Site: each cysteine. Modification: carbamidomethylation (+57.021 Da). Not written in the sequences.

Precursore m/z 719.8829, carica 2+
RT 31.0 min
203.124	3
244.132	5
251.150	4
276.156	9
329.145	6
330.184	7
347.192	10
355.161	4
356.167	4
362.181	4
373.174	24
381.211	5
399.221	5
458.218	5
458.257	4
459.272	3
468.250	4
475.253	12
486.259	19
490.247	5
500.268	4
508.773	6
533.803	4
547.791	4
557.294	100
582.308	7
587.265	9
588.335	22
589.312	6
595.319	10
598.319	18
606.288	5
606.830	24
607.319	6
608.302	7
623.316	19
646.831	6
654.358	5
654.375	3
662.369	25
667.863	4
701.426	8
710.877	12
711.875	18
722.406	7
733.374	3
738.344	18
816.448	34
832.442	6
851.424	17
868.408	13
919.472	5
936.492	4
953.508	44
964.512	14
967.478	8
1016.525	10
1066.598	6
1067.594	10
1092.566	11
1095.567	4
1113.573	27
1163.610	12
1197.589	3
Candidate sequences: {"DKELHDILQAEK": "low", "DKELHDIIQAEK": "low"}
Peak identities (best match): 244.132 b2, 251.150 LH internal, 276.156 y2, 329.145 QAE internal, 347.192 y3, 355.161 b3-H2O, 373.174 b3, 468.250 b4-H2O, 475.253 y4, 486.259 b4, 533.803 y9++, 582.308 b10++, 588.335 y5, 589.312 y10-H2O++, 595.319 a5, 598.319 y10++, 606.288 b5-NH3, 623.316 b5, 646.831 b11++, 662.369 y11++, 701.426 y6, 710.877 p-H2O++, 738.344 b6, 816.448 y7, 851.424 b7, 936.492 y8-NH3, 953.508 y8, 964.512 b8, 1066.598 y9, 1092.566 b9, 1163.610 b10

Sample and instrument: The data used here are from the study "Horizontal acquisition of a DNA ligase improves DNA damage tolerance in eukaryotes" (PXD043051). The sample material stems from Adineta vaga. Recorded for this sample: material: whole animal soluble protein extract. The digesting enzyme was trypsin. The mass spectrometer used for acquisition was timsTOF Pro.